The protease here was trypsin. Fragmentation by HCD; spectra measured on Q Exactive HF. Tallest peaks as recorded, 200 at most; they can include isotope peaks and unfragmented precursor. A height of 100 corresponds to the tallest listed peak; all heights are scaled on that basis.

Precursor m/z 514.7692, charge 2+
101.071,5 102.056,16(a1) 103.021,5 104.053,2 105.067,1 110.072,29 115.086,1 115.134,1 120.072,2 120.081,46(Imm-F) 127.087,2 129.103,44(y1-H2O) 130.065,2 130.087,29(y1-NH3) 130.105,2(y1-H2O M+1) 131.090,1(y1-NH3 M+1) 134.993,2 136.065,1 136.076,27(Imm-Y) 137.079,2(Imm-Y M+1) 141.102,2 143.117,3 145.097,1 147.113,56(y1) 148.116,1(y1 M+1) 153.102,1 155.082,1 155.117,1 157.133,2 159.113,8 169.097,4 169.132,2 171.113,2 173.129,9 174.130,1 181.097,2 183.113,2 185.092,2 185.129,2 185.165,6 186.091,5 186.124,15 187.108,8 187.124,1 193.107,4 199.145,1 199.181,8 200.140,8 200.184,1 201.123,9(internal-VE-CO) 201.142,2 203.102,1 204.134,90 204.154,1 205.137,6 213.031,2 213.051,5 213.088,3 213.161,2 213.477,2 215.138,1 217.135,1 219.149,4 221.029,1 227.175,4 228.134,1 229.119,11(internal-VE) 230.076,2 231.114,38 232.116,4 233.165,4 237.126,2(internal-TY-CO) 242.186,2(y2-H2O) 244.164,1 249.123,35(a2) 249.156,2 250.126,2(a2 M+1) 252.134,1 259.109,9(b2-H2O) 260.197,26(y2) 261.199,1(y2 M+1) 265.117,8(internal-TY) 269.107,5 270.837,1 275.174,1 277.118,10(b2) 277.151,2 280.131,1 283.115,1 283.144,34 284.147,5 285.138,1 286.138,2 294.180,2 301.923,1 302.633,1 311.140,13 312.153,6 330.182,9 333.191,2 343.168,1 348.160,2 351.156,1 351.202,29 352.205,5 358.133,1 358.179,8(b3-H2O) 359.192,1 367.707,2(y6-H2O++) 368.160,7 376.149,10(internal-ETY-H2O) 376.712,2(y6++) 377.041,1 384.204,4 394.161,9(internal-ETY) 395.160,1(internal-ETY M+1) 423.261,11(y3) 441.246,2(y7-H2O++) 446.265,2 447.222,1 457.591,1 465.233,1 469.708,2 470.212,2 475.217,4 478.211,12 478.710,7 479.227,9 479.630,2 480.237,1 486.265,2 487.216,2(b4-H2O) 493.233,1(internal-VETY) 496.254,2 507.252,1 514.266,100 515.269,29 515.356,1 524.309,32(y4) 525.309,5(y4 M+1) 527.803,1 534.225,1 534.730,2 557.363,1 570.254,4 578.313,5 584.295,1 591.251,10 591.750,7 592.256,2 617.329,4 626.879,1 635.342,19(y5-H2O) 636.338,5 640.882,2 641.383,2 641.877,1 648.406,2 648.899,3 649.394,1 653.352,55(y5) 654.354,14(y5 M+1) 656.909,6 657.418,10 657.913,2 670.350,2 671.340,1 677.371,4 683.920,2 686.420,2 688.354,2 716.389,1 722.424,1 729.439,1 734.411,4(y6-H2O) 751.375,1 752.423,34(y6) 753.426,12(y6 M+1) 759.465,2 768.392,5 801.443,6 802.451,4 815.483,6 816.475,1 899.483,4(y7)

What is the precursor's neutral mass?
1027.524 Da; that is (m/z − 1.00728) times 2.

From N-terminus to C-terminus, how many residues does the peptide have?
Its length is 8 residues.

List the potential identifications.
EFVETYIK
Reliability: 0.99
Runners-up: -

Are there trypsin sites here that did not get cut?
Zero missed sites.

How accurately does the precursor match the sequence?
From the calculated m/z, 514.7686, an error of +1.2 ppm follows.